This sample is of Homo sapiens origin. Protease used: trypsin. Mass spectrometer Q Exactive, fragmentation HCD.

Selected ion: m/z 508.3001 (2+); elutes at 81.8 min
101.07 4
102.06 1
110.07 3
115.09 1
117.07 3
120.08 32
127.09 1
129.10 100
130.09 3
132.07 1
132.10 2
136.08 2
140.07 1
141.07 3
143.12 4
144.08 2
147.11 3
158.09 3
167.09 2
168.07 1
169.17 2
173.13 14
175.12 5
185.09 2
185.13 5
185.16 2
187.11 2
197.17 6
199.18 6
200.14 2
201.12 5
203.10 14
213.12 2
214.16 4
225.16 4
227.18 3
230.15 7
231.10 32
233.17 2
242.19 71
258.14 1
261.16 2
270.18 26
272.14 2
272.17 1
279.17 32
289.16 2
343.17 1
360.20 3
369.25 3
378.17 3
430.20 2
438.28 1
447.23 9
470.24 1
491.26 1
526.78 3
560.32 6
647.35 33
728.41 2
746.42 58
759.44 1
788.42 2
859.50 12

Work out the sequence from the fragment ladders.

The uncharged mass of the precursor at m/z 508.3001 (2+) is 1014.586 Da.

y ions in order from the C-terminus, measured from water plus a proton (19.018):
y1 175.12: +156.10 = R
y? 289.16: +114.04 = maybe N, or G + G
y? 360.20: +71.04 = A
y? 447.23: +87.03 = S
y? 560.32: +113.09 = L/I
y? 647.35: +87.03 = S
y? 746.42: +99.07 = V
y? 859.50: +113.08 = L/I
The last y ion falls 156.09 short of MH+, which corresponds to V with the terminal +57.02

The b ladder begins at 1.007 (a proton) and is read from the N-terminus:
b2 270.18: +269.17 = a gap that may be L/I + R (this step gives no order)
b3 369.25: +99.07 = V

That gives (cam)-VLVSLSA(114.04 Da)R; these steps do not settle the rest. Each L may be isoleucine.

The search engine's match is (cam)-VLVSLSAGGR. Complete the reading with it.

114.04 Da is GG, whose residues add up to 114.043.
Total: 1014.582 Da calculated, 1014.586 Da from the precursor.

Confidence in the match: strong, 85%
Labelled peaks: 129.10 is a1+; 158.09 is y1-NH3+; 173.13 is SL-CO internal; 175.12 is y1+; 187.11 is VS internal; 201.12 is SL internal; 242.19 is a2+; 270.18 is b2+; 272.14 is y3-NH3+; 289.16 is y3+; 360.20 is y4+; 369.25 is b3+; 430.20 is y5-NH3+; 438.28 is b4-H2O+; 447.23 is y5+; 560.32 is y6+; 647.35 is y7+; 728.41 is y8-H2O+; 746.42 is y8+; 859.50 is y9+